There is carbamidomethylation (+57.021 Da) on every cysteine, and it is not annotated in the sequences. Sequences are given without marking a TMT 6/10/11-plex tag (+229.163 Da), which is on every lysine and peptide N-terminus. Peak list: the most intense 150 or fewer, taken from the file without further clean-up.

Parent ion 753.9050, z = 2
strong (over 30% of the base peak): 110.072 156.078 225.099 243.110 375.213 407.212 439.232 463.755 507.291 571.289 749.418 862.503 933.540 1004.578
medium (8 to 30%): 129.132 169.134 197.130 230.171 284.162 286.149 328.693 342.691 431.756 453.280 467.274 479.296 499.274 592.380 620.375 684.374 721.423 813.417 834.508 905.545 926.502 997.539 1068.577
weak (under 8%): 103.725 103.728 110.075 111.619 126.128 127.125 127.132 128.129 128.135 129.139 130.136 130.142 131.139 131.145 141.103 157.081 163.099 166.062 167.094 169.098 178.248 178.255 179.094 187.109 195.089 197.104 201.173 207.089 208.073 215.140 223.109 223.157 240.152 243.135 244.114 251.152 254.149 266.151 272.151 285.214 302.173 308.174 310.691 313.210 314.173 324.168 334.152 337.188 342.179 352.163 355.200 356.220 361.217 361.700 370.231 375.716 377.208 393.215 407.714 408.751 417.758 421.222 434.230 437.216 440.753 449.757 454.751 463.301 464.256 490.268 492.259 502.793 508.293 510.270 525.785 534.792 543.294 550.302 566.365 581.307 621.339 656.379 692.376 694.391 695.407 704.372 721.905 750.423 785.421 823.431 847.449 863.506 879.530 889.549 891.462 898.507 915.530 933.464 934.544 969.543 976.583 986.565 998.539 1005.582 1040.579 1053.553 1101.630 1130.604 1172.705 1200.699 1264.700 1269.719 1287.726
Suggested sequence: M(+15.99)GHIELAAPVSH, 0.99
PTMs: oxidation on M1; Intensity explained: 73%; Bonds covered: 11 of 11; Protein: DNA-directed RNA polymerase subunit beta' (rpoC, Q250N9); Observed mass: 1505.795 Da; Order taken from the database: none
Assignments: 156.078 is y1, 243.110 is y2, 342.179 is y3, 439.232 is y4, 510.270 is y5, 581.307 is y6, 694.391 is y7, 823.431 is y8, 1130.604 is y11, 377.208 is b1, 434.230 is b2, 571.289 is b3, 684.374 is b4, 813.417 is b5, 926.502 is b6, 463.755 is b6^2, 997.539 is b7, 499.274 is b7^2, 1068.577 is b8, 534.792 is b8^2, 1264.700 is b10, 225.099 is y2-18, 324.168 is y3-18, 421.222 is y4-18, 492.259 is y5-18, 370.231 is b2-64, 507.291 is b3-64, 620.375 is b4-64, 749.418 is b5-64, 862.503 is b6-64, 454.751 is b6-18^2, 933.540 is b7-64, 490.268 is b7-18^2, 1004.578 is b8-64, 525.785 is b8-18^2, 1101.630 is b9-64, 1200.699 is b10-64, 1287.726 is b11-64, 543.294 is a3, 656.379 is a4, 785.421 is a5, 898.507 is a6, 969.543 is a7, 1040.579 is a8, 721.905 is parent-64^2, 141.103 is int(AP-28), 167.094 is int(GH-28), 169.098 is int(AP), 169.134 is int(PV-28), 187.109 is int(VS), 195.089 is int(GH), 197.130 is int(PV), 215.140 is int(IE-28), 223.157 is int(HI-28), 243.135 is int(IE), 251.152 is int(HI), 266.151 is int(PVS-18), 284.162 is int(PVS), 308.174 is int(GHI), 314.173 is int(ELA), 355.200 is int(APVS), 356.220 is int(IEL), 437.216 is int(GHIE), 110.072 is H immonium, 230.171 is whole tag, 126.128 is tag reporter, 127.125 is tag reporter, 127.132 is tag reporter, 128.129 is tag reporter, 128.135 is tag reporter, 129.132 is tag reporter, 129.139 is tag reporter, 130.136 is tag reporter, 130.142 is tag reporter, 131.139 is tag reporter, 131.145 is tag reporter, 157.081 is y1 13C, 244.114 is y2 13C, 464.256 is b6^2 13C, 508.293 is b3-64 13C, 750.423 is b5-64 13C, 863.506 is b6-64 13C, 934.544 is b7-64 13C, 998.539 is b7 13C, 1005.582 is b8-64 13C

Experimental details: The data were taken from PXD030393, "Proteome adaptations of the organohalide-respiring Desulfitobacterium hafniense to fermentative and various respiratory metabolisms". The specimen is from Desulfitobacterium hafniense DCB-2. Cell pellets sonicated, SDS-solubilised, FASP digestion with Lys-C/trypsin, TMT10plex labelling, pooled, OFF-Gel fractionation into 12 fractions; nano RP C18 LC on Orbitrap Fusion Lumos, top-speed DDA with HCD. The sample: strain: DCB-2; material: cells; extract: OFF-Gel peptide fraction; fraction: 08. The digest was prepared with trypsin. Peptides were fragmented with HCD and the spectra were recorded on Orbitrap Fusion Lumos.